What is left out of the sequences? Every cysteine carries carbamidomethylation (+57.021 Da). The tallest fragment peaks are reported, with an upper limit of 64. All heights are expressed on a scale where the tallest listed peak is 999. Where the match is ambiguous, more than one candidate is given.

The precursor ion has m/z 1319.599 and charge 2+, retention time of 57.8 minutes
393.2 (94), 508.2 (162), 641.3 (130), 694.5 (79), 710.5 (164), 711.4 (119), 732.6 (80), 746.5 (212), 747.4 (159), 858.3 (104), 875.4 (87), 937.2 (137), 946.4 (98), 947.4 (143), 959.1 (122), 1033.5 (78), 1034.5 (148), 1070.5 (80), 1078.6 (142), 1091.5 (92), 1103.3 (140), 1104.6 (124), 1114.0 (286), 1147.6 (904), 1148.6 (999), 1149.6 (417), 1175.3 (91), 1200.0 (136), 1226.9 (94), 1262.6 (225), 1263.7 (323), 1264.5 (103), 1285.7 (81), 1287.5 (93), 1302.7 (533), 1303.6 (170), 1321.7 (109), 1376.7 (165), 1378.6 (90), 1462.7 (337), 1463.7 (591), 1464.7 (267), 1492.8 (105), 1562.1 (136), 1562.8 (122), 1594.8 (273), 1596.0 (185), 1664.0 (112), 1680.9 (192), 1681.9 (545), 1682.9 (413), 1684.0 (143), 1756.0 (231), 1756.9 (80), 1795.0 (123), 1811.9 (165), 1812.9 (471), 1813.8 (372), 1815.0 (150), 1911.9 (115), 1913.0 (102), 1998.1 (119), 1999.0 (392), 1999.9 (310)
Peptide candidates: {"AVQDAGVSVMSMSLDGGSAETHDAFR": 0.99}
Explained intensity: 30%; Bond coverage: 10 of 25; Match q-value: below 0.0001
Fragment matches:
393.2 94 ?
508.2 162 ?
641.3 130 b(7)
694.5 79 ?
710.5 164 b(8)-H2O
711.4 119 ?
732.6 80 ?
746.5 212 y(6)
747.4 159 ?
858.3 104 ?
875.4 87 y(7)
937.2 137 ?
946.4 98 ?
947.4 143 ?
959.1 122 ?
1033.5 78 y(9)
1034.5 148 ?
1070.5 80 ?
1078.6 142 ?
1091.5 92 ?
1103.3 140 ?
1104.6 124 ?
1114.0 286 ?
1147.6 904 y(11)
1148.6 999 a(12)
1149.6 417 ?
1175.3 91 ?
1200.0 136 ?
1226.9 94 ?
1262.6 225 y(12)
1263.7 323 b(13)
1264.5 103 ?
1285.7 81 ?
1287.5 93 ?
1302.7 533 ?
1303.6 170 ?
1321.7 109 ?
1376.7 165 b(14)
1378.6 90 ?
1462.7 337 y(14)
1463.7 591 ?
1464.7 267 ?
1492.8 105 ?
1562.1 136 ?
1562.8 122 ?
1594.8 273 ?
1596.0 185 ?
1664.0 112 ?
1680.9 192 y(16)
1681.9 545 ?
1682.9 413 ?
1684.0 143 ?
1756.0 231 ?
1756.9 80 ?
1795.0 123 ?
1811.9 165 y(17)
1812.9 471 ?
1813.8 372 ?
1815.0 150 ?
1911.9 115 ?
1913.0 102 ?
1998.1 119 y(19)
1999.0 392 ?
1999.9 310 ?

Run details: The sample under study is from Cutibacterium granulosum DSM 20700. The protein sample was treated with trypsin for digestion. Instrument: Orbitrap Fusion Lumos (fragmentation by CID). Expect fragment mass errors of up to 0.5 m/z.